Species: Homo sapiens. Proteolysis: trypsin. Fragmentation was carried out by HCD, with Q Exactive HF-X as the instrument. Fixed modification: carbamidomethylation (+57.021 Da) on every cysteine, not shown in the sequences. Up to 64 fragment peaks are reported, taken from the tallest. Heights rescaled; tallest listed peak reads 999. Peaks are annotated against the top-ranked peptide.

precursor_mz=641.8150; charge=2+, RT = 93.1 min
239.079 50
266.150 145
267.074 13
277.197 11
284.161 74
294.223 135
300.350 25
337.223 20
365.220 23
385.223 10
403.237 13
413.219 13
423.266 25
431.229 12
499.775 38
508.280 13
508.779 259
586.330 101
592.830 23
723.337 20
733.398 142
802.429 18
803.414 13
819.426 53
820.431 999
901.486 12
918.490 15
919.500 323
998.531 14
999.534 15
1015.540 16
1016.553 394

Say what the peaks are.
y2 at 294.223 | y3 at 423.266 | y4 at 586.330 | y5 at 733.398 | y6 at 820.431 | y7 at 919.500 | y8 at 1016.553 | y8++ at 508.779 | b2 at 267.074 | y2-NH3 at 277.197 | y7-H2O at 901.486 | y8-NH3 at 999.534 | y8-H2O++ at 499.775 | b3-H3PO4 at 266.150 | b4-H3PO4 at 365.220 | a2 at 239.079 | precursor-H3PO4++ at 592.830 | PVS internal at 284.161 | PVSF internal at 431.229 | PVSFYE internal at 723.337

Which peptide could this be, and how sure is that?
S[Phospho]VPVSFYEIR[Label:13C(6)] 99%